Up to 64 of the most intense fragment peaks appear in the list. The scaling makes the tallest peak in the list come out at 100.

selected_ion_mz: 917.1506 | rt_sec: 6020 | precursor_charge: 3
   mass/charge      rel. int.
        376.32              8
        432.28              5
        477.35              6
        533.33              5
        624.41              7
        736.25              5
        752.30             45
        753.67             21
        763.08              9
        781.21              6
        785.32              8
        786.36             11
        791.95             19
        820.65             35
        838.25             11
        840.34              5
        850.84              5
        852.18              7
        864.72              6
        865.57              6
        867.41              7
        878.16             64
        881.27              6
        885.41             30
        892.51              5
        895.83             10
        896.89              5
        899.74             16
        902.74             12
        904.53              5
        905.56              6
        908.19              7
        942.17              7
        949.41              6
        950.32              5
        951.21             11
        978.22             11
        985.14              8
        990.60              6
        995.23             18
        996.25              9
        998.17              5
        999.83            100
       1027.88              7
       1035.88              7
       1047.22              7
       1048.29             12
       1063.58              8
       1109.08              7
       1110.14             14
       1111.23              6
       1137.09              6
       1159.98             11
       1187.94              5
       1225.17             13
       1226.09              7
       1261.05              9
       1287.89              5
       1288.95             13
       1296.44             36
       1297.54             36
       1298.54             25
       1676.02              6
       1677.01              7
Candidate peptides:
* (+229.16)-AMTFTAVSEK(+229.16)DDQDGAFTK(+229.16) (prob. 0.99)
Elemental formula: C112[13C]12H196N25[15N]3O39S | Explained intensity: 54% | Cleavages seen: 13 of 18 | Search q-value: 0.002 | Measured neutral mass: 2748.430 Da | Specificity: one end was not made by the enzyme
Peak labels:
b14^2: 999.83
b12^2: 878.16
y5: 752.30
b11^2: 820.65
b10-H2O^2: 753.67
y10^2: 791.95
y7: 995.23
y12^2: 899.74
y8: 1110.14
y18^2 or y9: 1225.17
y7-NH3: 978.22
b7: 951.21
y17^2: 1159.98
b5-H2O or b10^2: 763.08
y7+i: 996.25
b16^2: 1063.58
b6: 852.18
y16^2: 1109.08
b15^2: 1027.88
y6: 867.41
b17^2: 1137.09
y8+i: 1111.23
y13^2: 949.41
b5: 781.21

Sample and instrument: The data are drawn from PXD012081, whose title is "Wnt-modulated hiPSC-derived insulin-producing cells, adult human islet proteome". The material is from Homo sapiens. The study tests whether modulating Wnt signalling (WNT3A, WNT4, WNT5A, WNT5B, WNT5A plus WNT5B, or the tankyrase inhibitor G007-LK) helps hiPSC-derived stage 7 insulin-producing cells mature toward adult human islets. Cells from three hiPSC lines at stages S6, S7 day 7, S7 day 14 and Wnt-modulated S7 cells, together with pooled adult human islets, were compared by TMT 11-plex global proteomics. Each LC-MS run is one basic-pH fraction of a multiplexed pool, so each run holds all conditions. Proteolysis was carried out with trypsin. Run on Orbitrap Fusion, fragmented with CID. Low-resolution MS/MS; allow 0.5 m/z on fragment masses.